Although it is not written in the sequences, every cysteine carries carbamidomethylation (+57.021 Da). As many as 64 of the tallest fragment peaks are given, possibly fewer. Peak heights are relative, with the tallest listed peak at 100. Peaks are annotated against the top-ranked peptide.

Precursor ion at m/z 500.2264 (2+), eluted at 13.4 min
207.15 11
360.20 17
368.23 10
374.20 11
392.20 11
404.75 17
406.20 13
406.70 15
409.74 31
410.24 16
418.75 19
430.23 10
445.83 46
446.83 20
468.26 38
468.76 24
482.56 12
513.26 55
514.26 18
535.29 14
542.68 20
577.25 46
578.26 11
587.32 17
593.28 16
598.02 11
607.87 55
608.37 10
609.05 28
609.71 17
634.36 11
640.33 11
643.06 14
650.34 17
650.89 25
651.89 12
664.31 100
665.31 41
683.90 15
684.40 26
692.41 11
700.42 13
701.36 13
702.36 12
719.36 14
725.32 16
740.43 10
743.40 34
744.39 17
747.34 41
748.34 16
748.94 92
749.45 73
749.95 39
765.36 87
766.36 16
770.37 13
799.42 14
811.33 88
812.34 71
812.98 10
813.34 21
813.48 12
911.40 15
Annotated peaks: 650.34 is y6; 765.36 is y7; 593.28 is b5; 664.31 is b6; 811.33 is b7; 207.15 is a2; 665.31 is b6 isotope; 766.36 is y7 isotope
Likeliest peptide: SFDKDAM(ox)VA
Est. probability: 99%
Chemical formula: C42H66N10O16S | Monoisotopic mass: 998.4379 Da | Matched intensity: 23% | Protein's organism: Homo sapiens | Observed mass: 998.438 Da | Termini: one end was not made by the enzyme

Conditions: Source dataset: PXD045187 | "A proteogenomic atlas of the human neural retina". Sampled organism(s): Homo sapiens. Recorded for this sample: material: neural retina; clinical group: healthy (no visual impairment). The protein sample was treated with chymotrypsin for digestion. MS/MS acquired on timsTOF Pro 2. MS2 resolution: low (0.5 m/z tolerance).